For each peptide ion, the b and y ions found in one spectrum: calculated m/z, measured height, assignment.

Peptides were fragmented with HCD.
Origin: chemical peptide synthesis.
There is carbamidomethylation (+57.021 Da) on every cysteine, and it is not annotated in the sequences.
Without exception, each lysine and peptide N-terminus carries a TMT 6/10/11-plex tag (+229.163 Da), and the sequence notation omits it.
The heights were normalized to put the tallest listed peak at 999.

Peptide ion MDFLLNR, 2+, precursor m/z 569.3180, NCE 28
175.119	659	y1
289.162	60	y2
361.211	180	b1
402.246	50	y3
476.238	999	b2
515.330	50	y4
623.306	170	b3
662.398	649	y5
736.390	310	b4
777.425	100	y6
849.474	210	b5
963.517	170	b6

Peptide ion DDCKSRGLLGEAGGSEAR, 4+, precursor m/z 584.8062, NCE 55
175.119	999	y1
246.156	879	y2
345.197	320	b1
375.199	70	y3
407.553	20	b6+++
460.224	350	b2
462.231	50	y4
489.260	50	b4++
519.252	50	y5
520.957	10	b10+++
532.776	30	b5++
563.971	20	b11+++
576.274	120	y6
620.255	50	b3
647.311	90	y7
776.353	20	y8
833.375	50	y9
946.459	20	y10
1059.543	10	y11
1116.564	20	y12

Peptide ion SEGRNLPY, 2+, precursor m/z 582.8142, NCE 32
279.134	999	y2
317.202	120	b1
330.187	310	b4++
387.209	470	b5++
443.751	320	b6++
446.245	150	b2
492.277	190	b7++
503.266	100	b3
659.367	80	b4
719.383	240	y6
848.426	130	y7

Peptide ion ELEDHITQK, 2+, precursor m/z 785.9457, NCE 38
359.213	350	b1
376.276	579	y1
472.297	200	b2
504.334	270	y2
601.339	190	b3
605.382	699	y3
716.366	999	b4
718.466	320	y4
853.425	490	b5
855.525	579	y5
966.509	220	b6
970.552	160	y6
1212.679	210	y8

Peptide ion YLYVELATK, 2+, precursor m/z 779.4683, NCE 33
376.276	440	y1
393.234	999	b1
477.323	549	y2
506.318	859	b2
548.361	539	y3
661.445	470	y4
669.381	709	b3
768.449	460	b4
790.487	599	y5
889.556	380	y6
897.492	440	b5
1010.576	230	b6
1052.619	370	y7
1081.613	180	b7
1165.703	280	y8
1182.661	70	b8

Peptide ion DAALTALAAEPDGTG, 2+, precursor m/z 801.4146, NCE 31
177.087	10	y2
234.108	20	y3
345.197	40	b1
349.135	20	y4
416.234	40	b2
446.188	999	y5
487.271	120	b3
575.231	50	y6
600.355	190	b4
701.403	200	b5
717.305	10	y8
772.440	509	b6
885.524	430	b7
956.561	390	b8
1027.599	320	b9
1156.641	480	b10

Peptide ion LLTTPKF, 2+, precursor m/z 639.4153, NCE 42
343.254	799	b1
456.338	480	b2
523.344	90	y2
556.876	50	b6++
557.386	420	b3
620.397	999	y3
658.434	310	b4
721.445	230	y4
822.492	180	y5
935.576	150	y6

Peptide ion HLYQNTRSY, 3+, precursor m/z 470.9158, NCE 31
182.081	30	y1
184.118	60	b1++
240.660	70	b2++
269.113	30	y2
322.192	50	b3++
367.229	999	b1
384.685	20	y6++
386.221	70	b4++
425.214	50	y3
466.217	20	y7++
480.313	929	b2
526.262	160	y4
571.817	10	b7++
640.305	649	y5
643.377	310	b3
768.363	649	y6
771.435	30	b4
931.427	190	y7
1044.511	10	y8

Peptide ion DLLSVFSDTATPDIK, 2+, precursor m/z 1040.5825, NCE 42
345.197	999	b1
376.276	519	y1
458.281	789	b2
489.360	899	y2
571.365	599	b3
658.397	669	b4
701.440	589	y4
757.466	290	b5
802.487	120	y5
904.534	170	b6
974.572	60	y7
991.566	50	b7
1106.593	140	b8

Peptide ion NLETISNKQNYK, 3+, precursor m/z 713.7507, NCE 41
344.213	999	b1
376.276	639	y1
457.297	390	b2
539.339	420	y2
569.853	100	y5++
586.340	669	b3
626.874	70	y6++
653.382	470	y3
670.390	220	y7++
679.906	120	b8++
687.387	639	b4
726.932	90	y8++
743.935	90	b9++
777.456	140	y9++
781.441	300	y4
800.472	290	b5
800.957	110	b10++
841.978	70	y10++
882.488	60	b11++
887.504	180	b6
898.520	60	y11++
1001.547	130	b7
1339.773	120	y7

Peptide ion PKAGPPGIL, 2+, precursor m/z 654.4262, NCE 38
132.102	10	y1
245.186	20	y2
399.260	50	y4
406.773	579	b4++
455.300	260	b5++
496.313	200	y5
503.826	10	b6++
532.337	999	b7++
553.334	10	y6
588.879	350	b8++
684.481	50	b2
755.518	70	b3
812.539	140	b4
1063.666	40	b7